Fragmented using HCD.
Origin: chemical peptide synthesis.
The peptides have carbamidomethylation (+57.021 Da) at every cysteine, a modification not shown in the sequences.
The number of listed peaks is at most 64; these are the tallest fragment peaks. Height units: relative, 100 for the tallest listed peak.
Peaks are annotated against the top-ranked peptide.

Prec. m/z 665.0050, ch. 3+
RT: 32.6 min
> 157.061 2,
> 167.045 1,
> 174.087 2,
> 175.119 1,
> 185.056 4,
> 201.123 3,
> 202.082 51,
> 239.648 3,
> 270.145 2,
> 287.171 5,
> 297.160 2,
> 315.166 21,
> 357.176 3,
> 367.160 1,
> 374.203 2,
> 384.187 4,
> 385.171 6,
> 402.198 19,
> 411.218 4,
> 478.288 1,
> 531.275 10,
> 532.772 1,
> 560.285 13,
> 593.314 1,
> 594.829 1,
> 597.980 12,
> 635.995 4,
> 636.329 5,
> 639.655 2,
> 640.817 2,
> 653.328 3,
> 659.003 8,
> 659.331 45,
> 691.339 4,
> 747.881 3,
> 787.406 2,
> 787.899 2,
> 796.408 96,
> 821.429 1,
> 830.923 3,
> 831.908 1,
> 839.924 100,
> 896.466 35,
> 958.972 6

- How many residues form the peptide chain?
  The peptide has 17 residues.

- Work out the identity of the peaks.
  * 175.119 = y_1
* 478.288 = y_3
* 239.648 = y_3 2+
* 593.314 = y_4
* 297.160 = y_4 2+
* 821.429 = y_6
* 411.218 = y_6 2+
* 640.817 = y_10 2+
* 691.339 = y_11 2+
* 747.881 = y_12 2+
* 796.408 = y_13 2+
* 839.924 = y_14 2+
* 560.285 = y_14 3+
* 896.466 = y_15 2+
* 597.980 = y_15 3+
* 635.995 = y_16 3+
* 202.082 = b_2
* 315.166 = b_3
* 402.198 = b_4
* 787.406 = y_13-H2O 2+
* 787.899 = y_13-NH3 2+
* 830.923 = y_14-H2O 2+
* 185.056 = b_2-NH3
* 384.187 = b_4-H2O
* 385.171 = b_4-NH3
* 174.087 = a_2
* 287.171 = a_3
* 374.203 = a_4
* 659.003 = p-H2O 3+
* 659.331 = p-NH3 3+
* 201.123 = IS internal
* 636.329 = y_16 3+ isotope

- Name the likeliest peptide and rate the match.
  {"SNISPLTSEKDLDDFRR": "firm"}